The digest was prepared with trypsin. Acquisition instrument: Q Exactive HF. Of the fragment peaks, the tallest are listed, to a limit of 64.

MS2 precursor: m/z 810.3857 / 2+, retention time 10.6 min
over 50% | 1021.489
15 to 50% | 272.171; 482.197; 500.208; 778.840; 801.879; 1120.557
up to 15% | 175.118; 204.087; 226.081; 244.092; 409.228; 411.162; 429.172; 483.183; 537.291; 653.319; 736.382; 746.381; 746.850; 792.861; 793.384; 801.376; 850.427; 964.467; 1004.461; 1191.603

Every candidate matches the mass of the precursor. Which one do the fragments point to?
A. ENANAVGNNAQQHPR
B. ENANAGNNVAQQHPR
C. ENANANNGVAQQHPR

The answer is ENANAVGNNAQQHPR, option A.

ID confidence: 0.99
Fragment ions: [(175.118, "y1"), (226.081, "b2-H2O"), (244.092, "b2"), (272.171, "y2"), (409.228, "y3"), (411.162, "b4-H2O"), (429.172, "b4"), (482.197, "b5-H2O"), (483.183, "b5-NH3"), (500.208, "b5"), (537.291, "y4"), (653.319, "y12^2"), (736.382, "y6"), (801.376, "precursor-H2O^2"), (801.879, "precursor-H2O^2 isotope"), (850.427, "y7"), (964.467, "y8"), (1004.461, "y9-NH3"), (1021.489, "y9"), (1120.557, "y10"), (1191.603, "y11")]